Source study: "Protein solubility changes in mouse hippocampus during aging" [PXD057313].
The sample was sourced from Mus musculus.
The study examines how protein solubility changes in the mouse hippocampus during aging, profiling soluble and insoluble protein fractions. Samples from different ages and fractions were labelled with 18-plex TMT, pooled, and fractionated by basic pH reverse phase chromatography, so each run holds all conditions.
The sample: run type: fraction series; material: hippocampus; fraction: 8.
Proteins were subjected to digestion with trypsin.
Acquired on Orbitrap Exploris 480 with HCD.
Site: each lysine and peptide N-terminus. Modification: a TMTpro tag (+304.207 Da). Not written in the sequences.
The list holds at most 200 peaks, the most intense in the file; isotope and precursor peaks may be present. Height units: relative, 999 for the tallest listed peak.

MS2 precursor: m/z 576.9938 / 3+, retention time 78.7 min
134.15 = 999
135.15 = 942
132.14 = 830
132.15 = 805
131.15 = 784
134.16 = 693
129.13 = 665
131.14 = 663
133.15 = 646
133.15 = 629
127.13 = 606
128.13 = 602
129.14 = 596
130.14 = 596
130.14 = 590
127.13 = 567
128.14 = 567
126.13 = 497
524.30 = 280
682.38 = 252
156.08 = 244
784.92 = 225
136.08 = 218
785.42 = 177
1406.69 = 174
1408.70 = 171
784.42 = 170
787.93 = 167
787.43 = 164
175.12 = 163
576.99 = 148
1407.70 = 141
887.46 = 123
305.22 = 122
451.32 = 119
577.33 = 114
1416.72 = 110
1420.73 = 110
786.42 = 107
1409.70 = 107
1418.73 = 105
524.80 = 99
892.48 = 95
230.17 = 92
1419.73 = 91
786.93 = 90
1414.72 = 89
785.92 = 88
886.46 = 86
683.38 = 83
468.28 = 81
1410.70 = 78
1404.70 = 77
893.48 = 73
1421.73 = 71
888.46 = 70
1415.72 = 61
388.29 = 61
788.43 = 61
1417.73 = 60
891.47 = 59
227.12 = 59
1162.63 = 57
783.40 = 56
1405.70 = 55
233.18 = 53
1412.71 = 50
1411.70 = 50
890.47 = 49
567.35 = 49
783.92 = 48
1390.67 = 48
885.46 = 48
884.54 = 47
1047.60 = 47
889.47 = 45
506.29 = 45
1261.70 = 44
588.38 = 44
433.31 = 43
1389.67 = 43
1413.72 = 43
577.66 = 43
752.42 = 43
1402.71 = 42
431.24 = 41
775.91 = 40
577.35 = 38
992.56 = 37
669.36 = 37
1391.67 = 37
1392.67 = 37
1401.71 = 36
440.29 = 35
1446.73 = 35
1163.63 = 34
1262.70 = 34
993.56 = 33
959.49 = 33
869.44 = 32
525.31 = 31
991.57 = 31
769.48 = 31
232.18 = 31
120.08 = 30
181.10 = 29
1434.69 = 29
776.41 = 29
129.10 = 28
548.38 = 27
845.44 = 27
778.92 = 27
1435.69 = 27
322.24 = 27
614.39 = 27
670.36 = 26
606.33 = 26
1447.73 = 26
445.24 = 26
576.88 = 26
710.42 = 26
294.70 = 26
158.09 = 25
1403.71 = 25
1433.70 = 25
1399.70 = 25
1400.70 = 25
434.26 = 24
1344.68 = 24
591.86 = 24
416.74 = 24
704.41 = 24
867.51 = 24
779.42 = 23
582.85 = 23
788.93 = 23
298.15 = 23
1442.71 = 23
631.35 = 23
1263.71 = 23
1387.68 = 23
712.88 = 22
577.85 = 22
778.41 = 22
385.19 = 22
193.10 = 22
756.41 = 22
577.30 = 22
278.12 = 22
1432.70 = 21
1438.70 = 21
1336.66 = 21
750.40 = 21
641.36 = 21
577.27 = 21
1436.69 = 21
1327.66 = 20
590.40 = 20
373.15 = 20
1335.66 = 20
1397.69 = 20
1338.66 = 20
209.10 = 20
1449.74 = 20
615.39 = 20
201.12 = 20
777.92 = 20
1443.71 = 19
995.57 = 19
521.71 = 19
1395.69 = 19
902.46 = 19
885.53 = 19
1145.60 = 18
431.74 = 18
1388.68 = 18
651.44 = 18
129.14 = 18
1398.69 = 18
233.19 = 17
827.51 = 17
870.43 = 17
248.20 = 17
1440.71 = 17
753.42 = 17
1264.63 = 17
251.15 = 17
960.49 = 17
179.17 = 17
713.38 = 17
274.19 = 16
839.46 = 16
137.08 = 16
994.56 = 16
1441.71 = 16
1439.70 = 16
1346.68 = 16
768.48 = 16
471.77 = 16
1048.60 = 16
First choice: YVDYGGYKR (very strong)
Chemical formula: C68[13C]14H123N15[15N]4O21
Precursor mass error: +6.0 ppm
Source protein: A-kinase anchor protein 1, mitochondrial (Akap1, O08715)
Precursor neutral mass: 1727.960 Da
Order not fixed by the main ion series: Y7-K8
What each peak is: 175.12 [y1], 827.51 [y4], 884.54 [y5], 1047.60 [y6], 524.30 [y6^2], 1162.63 [y7], 1261.70 [y8], 631.35 [y8^2], 468.28 [b1], 567.35 [b2], 682.38 [b3], 845.44 [b4], 902.46 [b5], 959.49 [b6], 158.09 [y1-NH3], 590.40 [y2-NH3], 867.51 [y5-NH3], 434.26 [y5-NH3^2], 1145.60 [y7-NH3], 440.29 [a1], 576.99 [parent^3], 278.12 [int YGG], 710.42 [int GGYK], 136.08 [immonium Y], 305.22 [intact tag], 126.13 [reporter], 127.13 [reporter], 127.13 [reporter], 128.13 [reporter], 128.14 [reporter], 129.13 [reporter], 129.14 [reporter], 129.14 [reporter], 130.14 [reporter], 130.14 [reporter], 131.14 [reporter], 131.15 [reporter], 132.14 [reporter], 132.15 [reporter], 133.15 [reporter], 133.15 [reporter], 134.15 [reporter], 134.16 [reporter], 135.15 [reporter], 137.08 [immonium Y iso1], 524.80 [y6^2 iso1], 525.31 [y6^2 iso2], 577.33 [parent^3 iso1], 577.66 [parent^3 iso2], 683.38 [b3 iso1], 885.53 [y5 iso1], 960.49 [b6 iso1], 1048.60 [y6 iso1], 1163.63 [y7 iso1], 1262.70 [y8 iso1], 1263.71 [y8 iso2]